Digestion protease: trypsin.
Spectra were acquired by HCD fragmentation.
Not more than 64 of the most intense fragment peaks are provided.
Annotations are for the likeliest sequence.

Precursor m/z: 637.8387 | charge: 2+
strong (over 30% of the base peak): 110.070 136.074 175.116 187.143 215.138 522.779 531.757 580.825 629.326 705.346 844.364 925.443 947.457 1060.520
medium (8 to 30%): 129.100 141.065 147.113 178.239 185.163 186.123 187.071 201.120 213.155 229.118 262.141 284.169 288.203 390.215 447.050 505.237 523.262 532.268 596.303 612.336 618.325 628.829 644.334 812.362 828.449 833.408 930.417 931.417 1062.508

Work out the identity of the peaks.
y1 = 175.116, a2 = 187.143, b2 = 215.138, int ID = 229.118, y3 = 390.215, y4 = 505.237, y5 = 618.325, p-H2O(2+) = 628.829, p-NH3(2+) = 629.326, y6 = 705.346, y7 = 833.408, y8-NH3 = 930.417, y8-NH3 isotope = 931.417, y8 = 947.457, y9 = 1060.520

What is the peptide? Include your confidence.
- TLINQSIDSQR	0.99

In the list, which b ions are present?
b2.

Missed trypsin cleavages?
No site was missed.